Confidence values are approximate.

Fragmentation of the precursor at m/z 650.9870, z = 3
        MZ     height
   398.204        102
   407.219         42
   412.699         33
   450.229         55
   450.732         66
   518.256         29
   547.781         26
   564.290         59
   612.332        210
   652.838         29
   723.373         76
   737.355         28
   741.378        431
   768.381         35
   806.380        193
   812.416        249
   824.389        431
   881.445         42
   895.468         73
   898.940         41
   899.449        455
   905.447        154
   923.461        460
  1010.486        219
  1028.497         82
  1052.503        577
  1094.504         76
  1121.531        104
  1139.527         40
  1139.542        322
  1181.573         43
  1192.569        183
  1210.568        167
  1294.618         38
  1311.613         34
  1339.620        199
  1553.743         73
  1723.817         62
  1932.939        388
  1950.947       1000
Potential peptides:
#1 NIIHGSDSVESAEK[hydroxyisobutyryl]EIH: 0.90
Formula: C82H131N23O32 | Calculated monoisotopic mass: 1949.9330 Da | Precursor error: +3.1 ppm | Matched intensity: 84% | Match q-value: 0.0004 | Observed mass: 1949.939 Da | Specificity: one end was not made by the enzyme | Stretches of unproven order: N1-I2, I3-D7, E15-H17
Peak identities:
y3 398.20
b8++ 412.70
y7++ 450.23
y9++ 564.29
y4 612.33
y5-H2O 723.37
b7 737.36
y5 741.38
b14-H2O++ 768.38
b8-H2O 806.38
y6 812.42
b8 824.39
y7-H2O 881.45
a9 895.47
y7 899.45
b9-H2O 905.45
b9 923.46
y8-H2O 1010.49
y8 1028.50
b10 1052.50
b11-H2O 1121.53
b11 1139.53
b12-H2O 1192.57
b12 1210.57
y11-H2O 1311.61
b13 1339.62
b14 1553.74
y15 1723.82
p 1950.95

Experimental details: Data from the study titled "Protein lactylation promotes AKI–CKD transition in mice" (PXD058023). The sample originates from Mus musculus. Recorded for this sample: material: kidney. Proteins were subjected to digestion with trypsin. Instrument: timsTOF Pro. Peaks come from MaxQuant's processed lists, in which most multiply charged fragments are given as 1+.